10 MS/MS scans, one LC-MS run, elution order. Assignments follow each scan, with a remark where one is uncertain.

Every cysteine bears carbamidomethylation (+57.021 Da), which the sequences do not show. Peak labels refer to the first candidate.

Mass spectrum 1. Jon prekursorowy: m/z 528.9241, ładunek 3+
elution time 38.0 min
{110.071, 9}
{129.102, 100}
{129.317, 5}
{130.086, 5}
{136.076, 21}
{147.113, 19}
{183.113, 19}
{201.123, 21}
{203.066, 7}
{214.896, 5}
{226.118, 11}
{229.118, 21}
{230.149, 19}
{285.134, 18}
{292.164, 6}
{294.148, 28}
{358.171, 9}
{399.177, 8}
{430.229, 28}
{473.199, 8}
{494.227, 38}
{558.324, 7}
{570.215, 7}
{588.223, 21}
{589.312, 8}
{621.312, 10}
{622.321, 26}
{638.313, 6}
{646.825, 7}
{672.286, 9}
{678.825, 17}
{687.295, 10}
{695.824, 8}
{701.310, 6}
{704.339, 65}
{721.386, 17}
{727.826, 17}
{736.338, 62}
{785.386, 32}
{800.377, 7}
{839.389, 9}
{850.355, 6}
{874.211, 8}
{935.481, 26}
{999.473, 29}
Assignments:
y1	147.113
y2	294.148
y4	494.227
y5	622.321
y6	785.386
y8	999.473
y10^2	621.312
y11^2	678.825
y12^2	736.338
b2	229.118
b6	701.310
b7	800.377
y1-H2O	129.102
y1-NH3	130.086
y2-CH4SO	230.149
y4-CH4SO	430.229
y5-CH4SO	558.324
y6-CH4SO	721.386
y8-CH4SO	935.481
y10-CH4SO^2	589.312
y11-CH4SO^2	646.825
y12-CH4SO^2	704.339
y12-NH3^2	727.826
b5-NH3^2	285.134
a2	201.123
YK internal	292.164
DNK internal	358.171
DDNK internal	473.199
immonium Y	136.076
Hits:
1. IDDNKDVYKAEM(+15.99)K, probability 99%

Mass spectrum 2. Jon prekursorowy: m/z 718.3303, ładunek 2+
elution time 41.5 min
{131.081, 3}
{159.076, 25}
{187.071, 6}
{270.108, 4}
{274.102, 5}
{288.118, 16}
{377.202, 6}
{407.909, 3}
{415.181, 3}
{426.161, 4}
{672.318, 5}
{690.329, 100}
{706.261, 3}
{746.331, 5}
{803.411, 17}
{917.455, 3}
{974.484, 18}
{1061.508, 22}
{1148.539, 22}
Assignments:
y3	377.202
y6	690.329
y7	803.411
y8	917.455
y9	974.484
y10	1061.508
y11	1148.539
b2	159.076
b3	288.118
b8	746.331
y6-H2O	672.318
b3-H2O	270.108
a2	131.081
GE internal	187.071
GES internal	274.102
SPET internal	415.181
Hits:
1. TGESSGNISPETEK, probability 98%

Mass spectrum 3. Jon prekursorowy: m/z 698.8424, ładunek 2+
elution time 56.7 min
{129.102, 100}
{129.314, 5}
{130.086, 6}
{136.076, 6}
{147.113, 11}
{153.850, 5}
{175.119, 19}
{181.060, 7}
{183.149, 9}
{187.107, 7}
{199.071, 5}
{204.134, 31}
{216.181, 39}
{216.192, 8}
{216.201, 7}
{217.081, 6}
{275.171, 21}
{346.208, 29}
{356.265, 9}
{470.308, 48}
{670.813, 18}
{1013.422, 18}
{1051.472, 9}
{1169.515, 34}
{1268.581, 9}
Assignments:
y1	147.113
y2	204.134
y3	275.171
y4	346.208
y9	1013.422
y11	1169.515
y12	1268.581
b9	1051.472
y1-H2O	129.102
y1-NH3	130.086
y2-NH3	187.107
Hits:
1. KVGVEEDFM(+15.99)AAGK, probability 99%

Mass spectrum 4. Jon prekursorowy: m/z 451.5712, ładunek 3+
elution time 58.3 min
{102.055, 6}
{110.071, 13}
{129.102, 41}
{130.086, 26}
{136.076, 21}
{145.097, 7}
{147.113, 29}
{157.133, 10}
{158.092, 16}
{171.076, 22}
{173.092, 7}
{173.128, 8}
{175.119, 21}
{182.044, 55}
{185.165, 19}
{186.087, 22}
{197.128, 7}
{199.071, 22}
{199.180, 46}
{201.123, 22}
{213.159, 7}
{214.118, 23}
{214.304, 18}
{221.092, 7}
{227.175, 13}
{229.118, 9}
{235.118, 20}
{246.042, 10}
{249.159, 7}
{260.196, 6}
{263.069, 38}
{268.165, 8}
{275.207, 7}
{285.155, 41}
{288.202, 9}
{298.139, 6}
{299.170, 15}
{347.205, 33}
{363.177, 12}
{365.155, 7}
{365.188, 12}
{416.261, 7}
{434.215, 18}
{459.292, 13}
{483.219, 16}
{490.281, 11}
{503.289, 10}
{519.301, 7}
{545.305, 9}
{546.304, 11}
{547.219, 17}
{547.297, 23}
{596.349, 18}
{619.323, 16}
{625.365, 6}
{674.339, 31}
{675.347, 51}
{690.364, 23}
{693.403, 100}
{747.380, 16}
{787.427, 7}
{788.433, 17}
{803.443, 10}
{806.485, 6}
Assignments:
y1	147.113
y2	260.196
y4	459.292
y5	596.349
y6	693.403
y6^2	347.205
y7	806.485
b2	263.069
b5	547.219
y1-H2O	129.102
y1-NH3	130.086
b2-CH4SO	199.071
b3-CH4SO	298.139
b5-CH4SO	483.219
VNA internal	285.155
NAI internal	299.170
PHQ internal	363.177
PHQA internal	434.215
PHQAI internal	547.297
immonium H	110.071
Hits:
1. DM(+15.99)VNAIPHQAIK, probability 99%

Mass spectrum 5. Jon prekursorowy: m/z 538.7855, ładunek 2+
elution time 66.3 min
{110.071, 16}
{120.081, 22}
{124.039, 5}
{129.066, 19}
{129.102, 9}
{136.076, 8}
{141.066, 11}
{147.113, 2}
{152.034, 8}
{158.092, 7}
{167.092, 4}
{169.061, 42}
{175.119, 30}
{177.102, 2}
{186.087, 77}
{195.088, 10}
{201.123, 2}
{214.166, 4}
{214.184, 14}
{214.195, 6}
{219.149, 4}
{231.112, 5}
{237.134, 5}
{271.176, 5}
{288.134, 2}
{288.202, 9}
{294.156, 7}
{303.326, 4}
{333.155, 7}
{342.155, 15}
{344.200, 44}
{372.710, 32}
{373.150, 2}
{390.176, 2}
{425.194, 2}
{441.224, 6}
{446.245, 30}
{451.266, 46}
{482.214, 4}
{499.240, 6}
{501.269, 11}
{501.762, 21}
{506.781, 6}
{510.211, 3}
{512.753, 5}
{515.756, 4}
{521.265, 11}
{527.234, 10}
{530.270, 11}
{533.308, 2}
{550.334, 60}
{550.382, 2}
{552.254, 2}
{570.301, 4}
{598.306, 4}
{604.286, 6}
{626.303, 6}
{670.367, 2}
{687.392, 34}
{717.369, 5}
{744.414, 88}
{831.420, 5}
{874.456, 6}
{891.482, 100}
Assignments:
y1	175.119
y2	288.202
y3	451.266
y4	550.334
y5	687.392
y5^2	344.200
y6	744.414
y6^2	372.710
y7	891.482
y7^2	446.245
b2	186.087
b3	333.155
b4	390.176
b5	527.234
b6	626.303
y2-NH3	271.176
y4-NH3	533.308
y5-NH3	670.367
y7-NH3	874.456
y8-NH3^2	501.762
b2-NH3	169.061
b4-NH3	373.150
b5-NH3	510.211
a2	158.092
a5	499.240
a6	598.306
prec-NH3^2	530.270
GH-CO internal	167.092
GH internal	195.088
HV internal	237.134
GHV internal	294.156
FGH internal	342.155
FGHV internal	441.224
immonium H	110.071
immonium F	120.081
immonium Y	136.076
Hits:
1. GQFGHVYLR, probability 99%

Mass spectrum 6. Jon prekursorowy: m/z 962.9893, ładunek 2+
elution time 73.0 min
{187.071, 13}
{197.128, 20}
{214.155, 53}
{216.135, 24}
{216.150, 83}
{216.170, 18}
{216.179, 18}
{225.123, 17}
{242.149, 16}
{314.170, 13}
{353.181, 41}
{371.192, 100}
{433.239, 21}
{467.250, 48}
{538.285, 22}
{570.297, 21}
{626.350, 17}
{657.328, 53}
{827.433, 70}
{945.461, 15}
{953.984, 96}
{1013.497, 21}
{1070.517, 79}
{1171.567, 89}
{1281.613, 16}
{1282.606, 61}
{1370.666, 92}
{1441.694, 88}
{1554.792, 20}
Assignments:
y5	433.239
y6	570.297
y7	657.328
y9	827.433
y11	1013.497
y12	1070.517
y13	1171.567
y15	1370.666
y16	1441.694
y17	1554.792
b2	242.149
b3	371.192
b6	626.350
y14-H2O	1281.613
y14-NH3	1282.606
b2-NH3	225.123
b3-H2O	353.181
b4-NH3	467.250
b5-NH3	538.285
a2	214.155
prec-H2O^2	953.984
AD internal	187.071
EIA internal	314.170
Hits:
1. QIEIAAQTGADAVSHGATGK, probability 99%

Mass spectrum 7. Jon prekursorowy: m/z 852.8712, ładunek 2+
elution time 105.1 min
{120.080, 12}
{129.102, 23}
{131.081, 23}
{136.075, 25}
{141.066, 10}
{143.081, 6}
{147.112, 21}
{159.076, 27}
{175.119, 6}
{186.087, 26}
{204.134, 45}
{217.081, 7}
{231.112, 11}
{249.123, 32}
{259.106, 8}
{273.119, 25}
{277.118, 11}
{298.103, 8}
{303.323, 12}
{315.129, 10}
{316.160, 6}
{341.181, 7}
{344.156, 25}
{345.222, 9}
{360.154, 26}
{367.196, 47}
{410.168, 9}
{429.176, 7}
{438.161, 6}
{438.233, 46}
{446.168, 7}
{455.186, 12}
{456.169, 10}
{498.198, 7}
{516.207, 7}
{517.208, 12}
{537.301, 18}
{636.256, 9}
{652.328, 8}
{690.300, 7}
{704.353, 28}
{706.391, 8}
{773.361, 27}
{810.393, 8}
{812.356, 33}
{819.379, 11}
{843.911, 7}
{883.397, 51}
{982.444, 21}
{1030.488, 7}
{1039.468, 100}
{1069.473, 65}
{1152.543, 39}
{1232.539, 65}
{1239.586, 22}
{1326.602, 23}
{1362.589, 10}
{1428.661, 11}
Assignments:
y1	147.112
y2	204.134
y3	367.196
y4	438.233
y5	537.301
y6	652.328
y7	812.356
y8	883.397
y9	1069.473
y10	1232.539
b2	159.076
b3	273.119
b4	344.156
b6	636.256
y1-H2O	129.102
b2-H2O	141.066
b5-H2O	455.186
b5-NH3	456.169
a2	131.081
a4	316.160
AN internal	186.087
NAE internal	315.129
ACDV internal	446.168
immonium Y	136.075
Hits:
1. SANAEYWACDVAYGK, probability 99%

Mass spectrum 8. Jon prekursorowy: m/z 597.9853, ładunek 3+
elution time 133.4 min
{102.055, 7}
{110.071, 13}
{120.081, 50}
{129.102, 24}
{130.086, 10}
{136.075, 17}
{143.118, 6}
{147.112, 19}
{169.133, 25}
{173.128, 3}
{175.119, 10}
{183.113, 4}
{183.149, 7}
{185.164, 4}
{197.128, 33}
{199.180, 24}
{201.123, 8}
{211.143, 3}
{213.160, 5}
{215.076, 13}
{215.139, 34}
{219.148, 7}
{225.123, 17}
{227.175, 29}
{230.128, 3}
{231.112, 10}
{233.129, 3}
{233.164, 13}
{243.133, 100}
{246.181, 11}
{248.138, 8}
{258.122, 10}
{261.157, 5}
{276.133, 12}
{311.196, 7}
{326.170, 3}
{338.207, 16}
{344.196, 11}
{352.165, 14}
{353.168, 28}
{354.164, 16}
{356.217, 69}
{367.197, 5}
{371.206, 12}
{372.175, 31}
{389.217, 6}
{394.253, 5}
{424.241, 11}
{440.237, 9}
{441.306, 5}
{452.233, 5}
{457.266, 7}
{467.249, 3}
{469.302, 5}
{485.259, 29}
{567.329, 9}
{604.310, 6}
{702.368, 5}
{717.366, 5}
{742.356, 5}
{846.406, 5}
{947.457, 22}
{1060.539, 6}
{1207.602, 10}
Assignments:
y1	147.112
y3	367.197
y6	717.366
y7	846.406
y8	947.457
y9	1060.539
y10	1207.602
y10^2	604.310
y12^2	702.368
b2	276.133
b3	389.217
y1-H2O	129.102
y1-NH3	130.086
y4-NH3^2	225.123
b2-H2O	258.122
b3-H2O	371.206
b5-H2O	567.329
a2	248.138
PVF internal	344.196
immonium E	102.055
immonium H	110.071
immonium F	120.081
immonium Y	136.075
Hits:
1. QFIPVFITENHVGYK, probability 99%

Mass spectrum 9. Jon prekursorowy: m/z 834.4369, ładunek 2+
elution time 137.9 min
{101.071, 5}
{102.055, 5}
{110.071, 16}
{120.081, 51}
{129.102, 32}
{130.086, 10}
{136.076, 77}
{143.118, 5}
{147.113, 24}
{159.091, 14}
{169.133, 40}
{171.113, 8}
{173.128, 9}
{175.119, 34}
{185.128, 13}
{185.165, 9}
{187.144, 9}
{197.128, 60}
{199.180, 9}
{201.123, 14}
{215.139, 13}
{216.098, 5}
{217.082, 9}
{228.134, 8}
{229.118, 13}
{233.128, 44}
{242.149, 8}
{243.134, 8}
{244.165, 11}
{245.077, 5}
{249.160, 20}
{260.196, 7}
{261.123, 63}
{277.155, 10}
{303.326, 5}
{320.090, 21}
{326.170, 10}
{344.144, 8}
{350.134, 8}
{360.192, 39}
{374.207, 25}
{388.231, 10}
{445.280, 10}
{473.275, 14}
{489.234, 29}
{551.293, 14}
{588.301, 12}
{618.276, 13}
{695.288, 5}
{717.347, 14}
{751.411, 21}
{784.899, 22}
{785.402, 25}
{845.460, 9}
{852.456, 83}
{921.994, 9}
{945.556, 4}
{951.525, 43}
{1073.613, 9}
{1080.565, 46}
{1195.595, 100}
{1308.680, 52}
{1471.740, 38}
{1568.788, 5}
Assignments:
y1	175.119
y3	388.231
y4	551.293
y6	751.411
y7	852.456
y8	951.525
y10	1195.595
y11	1308.680
y12	1471.740
y13	1568.788
y13^2	784.899
b2	197.128
b3	360.192
b4	473.275
b6	717.347
a2	169.133
a4	445.280
VT-CO internal	173.128
VT internal	201.123
LE-CO internal	215.139
ED-CO internal	217.082
PY-CO internal	233.128
LE internal	243.134
ED internal	245.077
YL-CO internal	249.160
PY internal	261.123
YL internal	277.155
EDV internal	344.144
PYL internal	374.207
PYLED internal	618.276
immonium E	102.055
immonium Y	136.076
y13^2+i	785.402
Hits:
1. VPYLEDVTSLYNVR, probability 75%
2. VPYLDEVTSLYNVR, probability 20%
The peaks leave doubt about the order of one residue pair.

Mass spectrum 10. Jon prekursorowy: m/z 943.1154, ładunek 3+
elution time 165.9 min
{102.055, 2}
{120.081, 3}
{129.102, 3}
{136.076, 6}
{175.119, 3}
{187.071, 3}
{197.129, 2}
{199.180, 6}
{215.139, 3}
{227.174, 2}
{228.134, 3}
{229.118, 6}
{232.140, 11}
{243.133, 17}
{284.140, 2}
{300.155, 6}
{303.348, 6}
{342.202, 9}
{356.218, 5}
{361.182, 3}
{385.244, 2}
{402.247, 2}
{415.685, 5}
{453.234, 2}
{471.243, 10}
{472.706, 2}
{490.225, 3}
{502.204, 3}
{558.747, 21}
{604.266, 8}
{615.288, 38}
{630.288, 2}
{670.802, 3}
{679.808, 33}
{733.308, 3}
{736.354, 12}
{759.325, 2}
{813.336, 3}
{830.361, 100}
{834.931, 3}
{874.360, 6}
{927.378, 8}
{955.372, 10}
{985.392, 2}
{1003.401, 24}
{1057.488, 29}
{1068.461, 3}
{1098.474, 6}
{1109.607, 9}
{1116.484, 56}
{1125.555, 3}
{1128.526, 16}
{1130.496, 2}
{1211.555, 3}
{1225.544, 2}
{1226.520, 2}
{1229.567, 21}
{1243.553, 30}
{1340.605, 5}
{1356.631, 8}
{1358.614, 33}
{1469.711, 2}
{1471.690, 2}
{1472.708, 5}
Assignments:
y1	175.119
y2	232.140
y3	361.182
y4	490.225
y5	604.266
y6	733.308
y7	830.361
y7^2	415.685
y8^2	472.706
y9	1057.488
y10	1128.526
y11	1243.553
y12	1356.631
y13	1469.711
b12	1358.614
b13	1471.690
y7-NH3	813.336
y8-NH3	927.378
y11-H2O	1225.544
y11-NH3	1226.520
b12-H2O	1340.605
a2	129.102
DA internal	187.071
LI-CO internal	199.180
EL-CO internal	215.139
LI internal	227.174
LN internal	228.134
ID internal	229.118
EL internal	243.133
IDA internal	300.155
LID internal	342.202
ELI internal	356.218
DELI internal	471.243
immonium E	102.055
Hits:
1. VGPTM(+15.99)EEDELIQLIDALNPENEEGR, probability 99%

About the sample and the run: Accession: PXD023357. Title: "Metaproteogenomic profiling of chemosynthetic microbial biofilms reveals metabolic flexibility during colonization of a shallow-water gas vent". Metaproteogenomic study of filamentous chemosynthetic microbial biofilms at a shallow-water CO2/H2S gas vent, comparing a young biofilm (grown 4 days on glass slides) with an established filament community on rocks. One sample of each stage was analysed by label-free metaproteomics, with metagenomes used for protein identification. Experimental condition: organism: microbial mat metagenome (Epsilon- and Gammaproteobacteria); material: filamentous microbial biofilm; setting: shallow-water marine gas vent, about 3 m depth; extract: total protein, Laemmli buffer and urea, in-gel trypsin digest; method: label-free nanoLC-MS/MS, C18, Q Exactive HF, data-dependent acquisition. For digestion, trypsin was used.